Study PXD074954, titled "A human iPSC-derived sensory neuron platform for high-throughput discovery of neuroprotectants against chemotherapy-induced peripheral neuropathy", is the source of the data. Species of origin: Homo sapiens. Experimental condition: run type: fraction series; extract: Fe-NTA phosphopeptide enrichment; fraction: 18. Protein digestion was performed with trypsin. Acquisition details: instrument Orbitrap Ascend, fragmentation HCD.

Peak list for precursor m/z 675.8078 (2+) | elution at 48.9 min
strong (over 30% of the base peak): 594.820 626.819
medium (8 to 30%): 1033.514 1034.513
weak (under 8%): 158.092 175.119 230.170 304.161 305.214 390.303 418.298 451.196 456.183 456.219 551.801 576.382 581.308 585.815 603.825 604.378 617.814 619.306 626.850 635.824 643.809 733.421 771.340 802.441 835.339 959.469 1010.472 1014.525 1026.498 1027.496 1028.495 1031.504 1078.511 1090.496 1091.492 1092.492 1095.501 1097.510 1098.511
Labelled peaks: y1 +R 175.119, y2 +E 304.161, y3 +M(+15.99) 451.196, b1 +(+304.21)-L 418.298, b2 +W 604.378, b3 +E 733.421, y1-NH3 158.092, y6-H3PO4 835.339, b4-H3PO4 802.441, b6-H3PO4 1078.511, a1 390.303, a2 576.382, precursor-H3PO4^2 626.819, precursor-CH4SO^2 643.809, tag ion 305.214
Suggested sequence: (+304.21)-LWES(+79.97)M(+15.99)ER (99%)
Monoisotopic mass: 1349.6011 Da; Precursor error: -0.1 ppm; Cleavages seen: 6 of 6; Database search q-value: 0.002; Precursor neutral mass: 1349.601 Da; Order taken from the database: none